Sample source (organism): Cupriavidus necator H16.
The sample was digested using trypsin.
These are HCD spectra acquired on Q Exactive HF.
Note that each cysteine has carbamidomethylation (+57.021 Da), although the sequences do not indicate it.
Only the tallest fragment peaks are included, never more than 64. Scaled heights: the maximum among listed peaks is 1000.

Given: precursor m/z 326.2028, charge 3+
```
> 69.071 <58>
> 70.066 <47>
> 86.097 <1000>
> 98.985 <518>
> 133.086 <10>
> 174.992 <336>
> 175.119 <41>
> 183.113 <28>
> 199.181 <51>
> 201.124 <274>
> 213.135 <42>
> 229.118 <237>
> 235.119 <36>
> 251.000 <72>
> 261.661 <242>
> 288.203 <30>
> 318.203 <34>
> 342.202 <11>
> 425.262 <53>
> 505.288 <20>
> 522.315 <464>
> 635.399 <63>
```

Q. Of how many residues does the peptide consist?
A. A total of 8 residues.

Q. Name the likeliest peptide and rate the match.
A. IDLLPHLR
Match confidence: 99%

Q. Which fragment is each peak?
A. 70.07 [Imm-P], 86.10 [Imm-L/I], 175.12 [y_1], 201.12 [a_2], 213.14 [y_3 2+], 229.12 [b_2], 235.12 [internal PH], 261.66 [y_4 2+], 288.20 [y_2], 318.20 [y_5 2+], 342.20 [b_3], 425.26 [y_3], 505.29 [y_4-NH3], 522.32 [y_4], 635.40 [y_5]

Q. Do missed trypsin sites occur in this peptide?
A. The peptide contains none.

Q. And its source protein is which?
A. Hydrogenase maturation factor HypB (hypB, P31902), residues 273 to 280.

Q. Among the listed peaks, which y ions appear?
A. y1, y2, y3, y4 and y5.